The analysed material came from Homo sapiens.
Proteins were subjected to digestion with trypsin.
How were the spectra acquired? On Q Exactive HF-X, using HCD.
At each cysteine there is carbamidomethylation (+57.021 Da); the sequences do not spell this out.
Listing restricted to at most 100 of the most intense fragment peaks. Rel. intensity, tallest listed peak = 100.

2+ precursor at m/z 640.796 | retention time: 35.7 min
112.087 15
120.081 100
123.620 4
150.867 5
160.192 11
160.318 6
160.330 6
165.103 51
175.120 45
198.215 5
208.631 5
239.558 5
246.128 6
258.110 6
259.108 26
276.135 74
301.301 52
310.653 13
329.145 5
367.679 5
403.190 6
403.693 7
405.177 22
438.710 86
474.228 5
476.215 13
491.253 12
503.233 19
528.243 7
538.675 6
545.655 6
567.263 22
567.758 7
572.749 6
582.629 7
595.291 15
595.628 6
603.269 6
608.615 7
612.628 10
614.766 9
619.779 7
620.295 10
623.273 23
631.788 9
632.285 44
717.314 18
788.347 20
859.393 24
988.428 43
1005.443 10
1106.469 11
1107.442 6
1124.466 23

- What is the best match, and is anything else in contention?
  FQEAANECRR, 0.99

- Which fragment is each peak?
  imm R-NH3 at 112.087 | imm F at 120.081 | y1 at 175.120 | internal-QE at 258.110 | b2-NH3 at 259.108 | b2 at 276.135 | internal-QEA at 329.145 | y5++ at 367.679 | y6++ at 403.190 | b3 at 405.177 | y7++ at 438.710 | y3-NH3 at 474.228 | b4 at 476.215 | y3 at 491.253 | y8++ at 503.233 | y9++ at 567.263 | y4-NH3 at 603.269 | y4 at 620.295 | precursor-H2O++ at 631.788 | precursor-NH3++ at 632.285 | y5-NH3 at 717.314 | y6-NH3 at 788.347 | y7-NH3 at 859.393 | y8-NH3 at 988.428 | y8 at 1005.443 | b9 at 1106.469

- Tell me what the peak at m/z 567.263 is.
  The peak at m/z 567.263 is y9++: the last 9 residues (QEAANECRR), charge 2+.